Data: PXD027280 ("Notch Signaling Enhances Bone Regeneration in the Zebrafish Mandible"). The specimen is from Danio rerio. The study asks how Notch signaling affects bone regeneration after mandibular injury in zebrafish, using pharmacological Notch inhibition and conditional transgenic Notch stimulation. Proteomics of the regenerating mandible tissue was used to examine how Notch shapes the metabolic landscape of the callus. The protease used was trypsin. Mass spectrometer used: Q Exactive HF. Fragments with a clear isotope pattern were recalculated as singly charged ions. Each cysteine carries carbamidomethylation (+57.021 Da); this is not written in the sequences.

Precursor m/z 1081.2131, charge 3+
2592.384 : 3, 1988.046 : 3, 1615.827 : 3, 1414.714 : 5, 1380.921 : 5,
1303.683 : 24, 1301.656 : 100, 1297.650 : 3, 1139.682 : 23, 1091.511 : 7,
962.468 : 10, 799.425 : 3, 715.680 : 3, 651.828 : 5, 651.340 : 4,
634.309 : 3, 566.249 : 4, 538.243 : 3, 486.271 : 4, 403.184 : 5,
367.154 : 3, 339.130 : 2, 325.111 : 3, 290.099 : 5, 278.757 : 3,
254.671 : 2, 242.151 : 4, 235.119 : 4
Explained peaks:
* 799.425 = y6+
* 962.468 = y7+
* 1091.511 = y8+
* 1301.656 = y10+
* 651.340 = y10++
* 1414.714 = y11+
* 1615.827 = y13+
* 290.099 = b3+
* 403.184 = b4+
* 566.249 = b5+
* 242.151 = internal LQ
* 486.271 = internal PFLQ
Leading candidate: SSDLYLSDPFLQFLNSLPLEYNYALYR - fairly high, 90%
PTMs: none
Mass error: +4.8 ppm
Share of listed intensity explained: 63%
Backbone bonds with an ion: 9 of 26
Measured neutral mass: 3240.617 Da
Residues the ladder does not order: S1-D3, L6-L14, N15-S16, P18-L19, N22-R27